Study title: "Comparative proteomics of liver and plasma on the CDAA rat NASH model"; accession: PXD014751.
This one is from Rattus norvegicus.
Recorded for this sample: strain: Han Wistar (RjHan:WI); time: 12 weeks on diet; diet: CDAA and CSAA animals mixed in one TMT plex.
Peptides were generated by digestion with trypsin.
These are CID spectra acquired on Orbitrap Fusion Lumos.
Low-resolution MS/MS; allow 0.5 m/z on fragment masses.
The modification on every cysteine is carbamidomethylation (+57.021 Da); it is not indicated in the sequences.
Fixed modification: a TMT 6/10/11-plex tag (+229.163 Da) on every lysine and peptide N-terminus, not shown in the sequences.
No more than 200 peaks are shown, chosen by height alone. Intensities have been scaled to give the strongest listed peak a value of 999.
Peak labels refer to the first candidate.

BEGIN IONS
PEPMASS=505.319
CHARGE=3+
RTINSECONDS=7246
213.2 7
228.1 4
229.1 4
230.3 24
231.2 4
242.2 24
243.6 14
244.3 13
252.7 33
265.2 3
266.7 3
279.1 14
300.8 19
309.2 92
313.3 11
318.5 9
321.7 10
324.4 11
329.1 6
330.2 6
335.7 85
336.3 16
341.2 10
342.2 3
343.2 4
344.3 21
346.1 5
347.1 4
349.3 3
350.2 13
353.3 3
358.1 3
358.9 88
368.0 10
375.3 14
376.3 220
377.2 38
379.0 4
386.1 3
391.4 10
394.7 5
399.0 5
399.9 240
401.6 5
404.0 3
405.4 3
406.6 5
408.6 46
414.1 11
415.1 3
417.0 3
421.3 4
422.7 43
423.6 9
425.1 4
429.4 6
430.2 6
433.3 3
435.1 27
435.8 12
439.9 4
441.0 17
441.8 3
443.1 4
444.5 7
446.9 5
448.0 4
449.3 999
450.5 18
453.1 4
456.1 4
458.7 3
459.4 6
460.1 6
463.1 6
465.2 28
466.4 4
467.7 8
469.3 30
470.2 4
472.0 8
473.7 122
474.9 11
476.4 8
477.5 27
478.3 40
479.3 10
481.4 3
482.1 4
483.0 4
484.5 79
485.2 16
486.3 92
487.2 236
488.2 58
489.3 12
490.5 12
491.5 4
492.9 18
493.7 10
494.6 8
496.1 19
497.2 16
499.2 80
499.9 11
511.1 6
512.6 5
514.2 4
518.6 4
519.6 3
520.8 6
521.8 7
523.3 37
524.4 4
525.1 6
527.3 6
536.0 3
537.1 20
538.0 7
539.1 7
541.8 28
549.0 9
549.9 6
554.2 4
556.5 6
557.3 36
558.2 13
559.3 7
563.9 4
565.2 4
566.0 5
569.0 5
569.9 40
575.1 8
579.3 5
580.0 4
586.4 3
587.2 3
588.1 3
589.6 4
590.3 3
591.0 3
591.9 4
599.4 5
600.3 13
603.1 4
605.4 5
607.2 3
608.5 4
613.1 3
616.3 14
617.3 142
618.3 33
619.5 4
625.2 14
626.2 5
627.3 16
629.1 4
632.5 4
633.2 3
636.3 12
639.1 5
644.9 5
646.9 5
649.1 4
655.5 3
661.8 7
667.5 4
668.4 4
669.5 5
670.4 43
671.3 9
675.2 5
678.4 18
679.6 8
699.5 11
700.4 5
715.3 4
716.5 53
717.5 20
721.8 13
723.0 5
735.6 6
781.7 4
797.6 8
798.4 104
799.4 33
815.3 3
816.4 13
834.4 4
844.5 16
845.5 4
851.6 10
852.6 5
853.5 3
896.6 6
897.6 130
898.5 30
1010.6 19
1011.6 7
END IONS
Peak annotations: b6 2+ at 449.3, b5 2+ at 399.9, y2-NH3 at 487.2, y1 at 376.3, y3 at 617.3, b6 at 897.6, b5 at 798.4, y2-H2O at 486.3, y3 2+ at 309.2, y4 2+ at 358.9, b4 2+ at 335.7, y2-NH3 iso1 at 488.2, y4 at 716.5, y5 2+ at 422.7, b4 at 670.4, b8 2+ at 569.9, y1 iso1 at 377.2, b3 at 557.3, b5 iso1 at 799.4, y3 iso1 at 618.3, y2 2+ at 252.7, b6 iso1 at 898.5, y4 iso1 at 717.5, b3 iso1 at 558.2, b4 iso1 at 671.3
Putative IDs:
1. AQQIQVLQK (confidence 99%)
Modified residues: only the fixed ones
Calculated monoisotopic mass: 1512.9394 Da
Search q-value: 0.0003
Source protein: Fibrinogen alpha chain (Fga, P06399)
Residues: 150-158
Protein's organism: Rattus norvegicus
Residues whose order the peaks leave open: A1-Q3